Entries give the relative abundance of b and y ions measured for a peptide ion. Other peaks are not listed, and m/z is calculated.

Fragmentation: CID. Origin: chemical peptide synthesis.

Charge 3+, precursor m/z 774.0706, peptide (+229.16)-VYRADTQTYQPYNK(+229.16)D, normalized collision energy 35
[324.705, 2] (b3++)
[329.239, 2] (b1)
[417.737, 31] (b5++)
[433.234, 5] (y5++)
[468.261, 2] (b6++)
[491.303, 7] (y2)
[492.302, 3] (b2)
[532.290, 4] (b7++)
[578.795, 1] (y7++)
[582.814, 11] (b8++)
[605.346, 12] (y3)
[629.319, 2] (y8++)
[664.346, 21] (b9++)
[693.349, 3] (y9++)
[719.440, 8] (b4)
[728.375, 100] (b10++)
[743.872, 7] (y10++)
[834.467, 5] (b5)
[858.433, 4] (b12++)
[865.462, 73] (y5)
[915.455, 5] (b13++)
[935.515, 1] (b6)
[993.520, 4] (y6)
[996.487, 5] (y14++)
[1063.573, 2] (b7)
[1156.584, 2] (y7)
[1164.621, 2] (b8)
[1257.631, 2] (y8)
[1327.684, 5] (b9)
[1455.743, 7] (b10)
[1486.738, 5] (y10)

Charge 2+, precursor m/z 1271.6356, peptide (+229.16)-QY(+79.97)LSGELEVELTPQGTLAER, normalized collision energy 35
[358.229, 2] (b1)
[375.199, 2] (y3)
[488.283, 3] (y4)
[589.330, 4] (y5)
[601.258, 5] (b2)
[646.352, 8] (y6)
[657.357, 2] (y12++)
[714.343, 6] (b3)
[721.878, 5] (y13++)
[774.410, 5] (y7)
[801.375, 7] (b4)
[842.941, 5] (y15++)
[858.396, 4] (b5)
[871.463, 73] (y8)
[914.968, 5] (y17++)
[971.510, 6] (y18++)
[972.511, 31] (y9)
[987.439, 23] (b6)
[1085.595, 35] (y10)
[1093.025, 8] (y19++)
[1100.523, 25] (b7)
[1214.638, 100] (y11)
[1229.565, 46] (b8)
[1313.706, 24] (y12)
[1328.634, 31] (b9)
[1442.749, 13] (y13)
[1457.676, 20] (b10)
[1555.833, 17] (y14)
[1570.760, 21] (b11)
[1671.808, 5] (b12)
[1684.875, 6] (y15)
[1741.897, 9] (y16)
[1768.861, 4] (b13)
[1828.929, 4] (y17)
[1896.919, 4] (b14)
[1942.013, 5] (y18)
[1953.941, 1] (b15)

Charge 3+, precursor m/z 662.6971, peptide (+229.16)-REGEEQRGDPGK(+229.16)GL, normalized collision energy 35
[386.271, 2] (b1)
[515.314, 2] (b2)
[546.381, 1] (y3)
[557.794, 8] (b7++)
[572.335, 1] (b3)
[578.835, 6] (y9++)
[586.305, 4] (b8++)
[603.403, 1] (y4)
[643.357, 9] (y10++)
[643.818, 100] (b9++)
[700.456, 56] (y5)
[701.378, 19] (b4)
[736.389, 2] (y12++)
[800.910, 3] (y13++)
[830.421, 7] (b5)
[872.504, 1] (y7)
[1286.629, 1] (b9)

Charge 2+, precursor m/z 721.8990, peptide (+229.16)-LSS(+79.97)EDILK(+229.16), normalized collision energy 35
[343.254, 65] (b1)
[359.239, 5] (y4++)
[376.276, 94] (y1)
[423.760, 2] (y5++)
[430.286, 19] (b2)
[489.360, 53] (y2)
[507.260, 8] (y6++)
[597.285, 12] (b3)
[602.444, 100] (y3)
[726.327, 5] (b4)
[841.354, 42] (b5)
[846.513, 48] (y5)
[954.438, 24] (b6)
[1013.512, 10] (y6)
[1067.522, 30] (b7)
[1100.544, 15] (y7)

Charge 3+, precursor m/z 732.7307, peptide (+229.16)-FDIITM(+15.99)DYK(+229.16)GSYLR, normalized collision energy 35
[492.266, 30] (b2)
[558.324, 100] (y7++)
[605.350, 10] (b3)
[718.434, 10] (b4)
[852.963, 30] (y12++)
[952.578, 10] (y6)
[1011.537, 20] (b13++)
[1081.544, 20] (b7)

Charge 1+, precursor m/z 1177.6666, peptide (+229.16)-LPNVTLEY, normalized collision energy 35
[343.254, 7] (b1)
[525.255, 5] (y4)
[554.350, 8] (b3)
[653.418, 21] (b4)
[754.466, 29] (b5)
[835.420, 29] (y7)
[867.550, 34] (b6)
[996.593, 100] (b7)

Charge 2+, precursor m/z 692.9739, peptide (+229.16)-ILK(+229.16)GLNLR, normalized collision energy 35
[286.679, 21] (y5++)
[288.203, 5] (y2)
[343.254, 28] (b1)
[402.246, 7] (y3)
[435.812, 9] (b4++)
[456.338, 19] (b2)
[465.308, 7] (y6++)
[492.355, 19] (b5++)
[515.330, 7] (y4)
[521.850, 21] (y7++)
[549.376, 100] (b6++)
[572.352, 40] (y5)
[605.918, 74] (b7++)
[813.596, 25] (b3)
[870.618, 14] (b4)
[929.609, 37] (y6)
[983.702, 16] (b5)
[1042.693, 67] (y7)
[1097.745, 30] (b6)
[1210.829, 49] (b7)

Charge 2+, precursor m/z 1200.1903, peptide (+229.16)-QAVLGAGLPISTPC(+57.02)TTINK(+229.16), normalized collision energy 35
[358.229, 5] (b1)
[376.276, 3] (y1)
[429.266, 11] (b2)
[490.319, 4] (y2)
[528.334, 23] (b3)
[603.403, 3] (y3)
[641.418, 18] (b4)
[698.440, 15] (b5)
[704.450, 3] (y4)
[769.477, 19] (b6)
[805.498, 3] (y5)
[826.498, 34] (b7)
[939.582, 72] (b8)
[965.529, 1] (y6)
[1036.635, 2] (b9)
[1062.582, 41] (y7)
[1149.719, 16] (b10)
[1163.629, 9] (y8)
[1236.751, 5] (b11)
[1250.661, 18] (y9)
[1337.799, 11] (b12)
[1363.745, 2] (y10)
[1460.798, 100] (y11)
[1573.882, 6] (y12)
[1594.882, 2] (b14)
[1630.904, 18] (y13)
[1695.930, 1] (b15)
[1701.941, 6] (y14)
[1758.962, 18] (y15)
[1796.978, 2] (b16)
[1872.046, 8] (y16)
[1910.062, 5] (b17)
[1971.115, 2] (y17)

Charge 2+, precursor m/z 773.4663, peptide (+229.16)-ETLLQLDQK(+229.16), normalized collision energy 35
[359.213, 11] (b1)
[376.276, 8] (y1)
[460.260, 15] (b2)
[487.298, 17] (y6++)
[504.334, 74] (y2)
[573.345, 25] (b3)
[619.361, 17] (y3)
[686.429, 28] (b4)
[732.445, 22] (y4)
[814.487, 29] (b5)
[860.504, 20] (y5)
[927.571, 17] (b6)
[973.588, 24] (y6)
[1042.598, 100] (b7)
[1086.672, 12] (y7)
[1170.657, 9] (b8)
[1187.720, 17] (y8)

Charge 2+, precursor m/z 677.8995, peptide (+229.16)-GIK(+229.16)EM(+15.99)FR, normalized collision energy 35
[287.192, 9] (b1)
[322.187, 15] (y2)
[400.276, 14] (b2)
[443.792, 8] (b4++)
[469.223, 52] (y3)
[478.265, 8] (y5++)
[517.309, 12] (b5++)
[534.807, 15] (y6++)
[590.844, 21] (b6++)
[598.265, 16] (y4)
[757.534, 20] (b3)
[886.576, 100] (b4)
[955.523, 9] (y5)
[1033.612, 6] (b5)
[1068.607, 5] (y6)
[1180.680, 28] (b6)

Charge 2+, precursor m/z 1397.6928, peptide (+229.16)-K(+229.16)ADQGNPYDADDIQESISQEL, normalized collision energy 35
[587.428, 13] (b1)
[658.465, 10] (b2)
[676.351, 4] (y6)
[759.901, 6] (b10++)
[773.492, 75] (b3)
[805.394, 2] (y7)
[817.415, 18] (b11++)
[874.928, 45] (b12++)
[901.551, 13] (b4)
[931.470, 21] (b13++)
[933.452, 5] (y8)
[958.572, 9] (b5)
[995.500, 27] (b14++)
[1046.536, 4] (y9)
[1060.021, 30] (b15++)
[1072.615, 82] (b6)
[1103.537, 34] (b16++)
[1160.079, 21] (b17++)
[1161.563, 3] (y10)
[1169.668, 4] (b7)
[1203.595, 17] (b18++)
[1267.624, 25] (b19++)
[1332.146, 33] (b20++)
[1332.731, 51] (b8)
[1347.627, 7] (y12)
[1447.758, 100] (b9)
[1462.654, 3] (y13)
[1518.795, 12] (b10)
[1633.822, 39] (b11)
[1722.771, 16] (y15)
[1748.849, 38] (b12)
[1861.933, 21] (b13)
[1893.835, 2] (y17)
[1989.992, 8] (b14)

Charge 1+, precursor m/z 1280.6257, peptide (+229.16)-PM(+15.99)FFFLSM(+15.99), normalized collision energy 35
[474.258, 2] (b2)
[513.238, 6] (y4)
[621.327, 6] (b3)
[768.395, 24] (b4)
[915.464, 41] (b5)
[1028.548, 77] (b6)
[1115.580, 100] (b7)

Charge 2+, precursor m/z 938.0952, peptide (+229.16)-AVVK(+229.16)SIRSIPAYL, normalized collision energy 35
[295.165, 4] (y2)
[301.207, 7] (b1)
[400.276, 9] (b2)
[463.255, 14] (y4)
[499.344, 6] (b3)
[528.863, 3] (b6++)
[576.339, 2] (y5)
[606.913, 28] (b7++)
[650.429, 32] (b8++)
[706.971, 91] (b9++)
[738.461, 7] (y11++)
[755.498, 15] (b10++)
[787.995, 15] (y12++)
[791.016, 51] (b11++)
[819.472, 13] (y7)
[856.602, 12] (b4)
[872.548, 100] (b12++)
[943.634, 3] (b5)
[1019.588, 18] (y9)
[1056.718, 5] (b6)
[1212.819, 4] (b7)
[1299.851, 6] (b8)
[1376.846, 12] (y10)
[1412.935, 42] (b9)
[1475.915, 12] (y11)
[1574.983, 10] (y12)
[1581.025, 1] (b11)